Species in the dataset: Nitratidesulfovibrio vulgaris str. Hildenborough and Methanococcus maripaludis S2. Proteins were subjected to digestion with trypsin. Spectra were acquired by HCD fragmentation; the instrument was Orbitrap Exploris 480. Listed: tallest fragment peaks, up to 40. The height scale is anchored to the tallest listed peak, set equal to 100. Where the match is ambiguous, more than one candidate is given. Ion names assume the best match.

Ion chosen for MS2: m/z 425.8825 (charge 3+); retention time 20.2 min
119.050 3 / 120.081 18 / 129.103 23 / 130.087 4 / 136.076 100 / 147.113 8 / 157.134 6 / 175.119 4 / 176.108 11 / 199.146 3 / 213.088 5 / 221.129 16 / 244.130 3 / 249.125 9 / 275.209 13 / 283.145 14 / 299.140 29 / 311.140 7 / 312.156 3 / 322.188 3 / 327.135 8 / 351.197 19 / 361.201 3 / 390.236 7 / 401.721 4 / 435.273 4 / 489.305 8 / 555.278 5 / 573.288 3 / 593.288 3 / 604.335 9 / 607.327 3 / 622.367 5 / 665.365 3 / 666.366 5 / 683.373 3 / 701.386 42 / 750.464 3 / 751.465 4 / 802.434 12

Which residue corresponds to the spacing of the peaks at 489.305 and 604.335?
The residue matching the gap of 115.030 is aspartate (D), residue mass 115.027.

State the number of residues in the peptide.
A total of 10 residues.

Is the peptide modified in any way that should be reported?
None.

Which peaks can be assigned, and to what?
136.08 -> imm Y | 701.39 -> y6 | 299.14 -> a2 | 129.10 -> y1-H2O | 351.20 -> y6(2+) | 120.08 -> imm F | 221.13 -> int FT-CO | 283.15 -> int YF-CO | 275.21 -> y2 | 802.43 -> y7 | 604.34 -> y5 | 249.13 -> int FT | 489.31 -> y4 | 147.11 -> y1 | 327.14 -> b2 | 311.14 -> int YF | 390.24 -> y3 | 555.28 -> int PDVDK | 213.09 -> int PD | 401.72 -> y7(2+) | 130.09 -> y1-NH3 | 244.13 -> int DK | 683.37 -> y6-H2O | 312.16 -> int PDV

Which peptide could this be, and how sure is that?
YYFTPDVDKK, probability 99%

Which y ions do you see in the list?
y1, y2, y3, y4, y5, y6 and y7.

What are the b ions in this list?
b2.

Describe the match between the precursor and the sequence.
The m/z should be 425.8800 in theory, so the error is +5.8 ppm.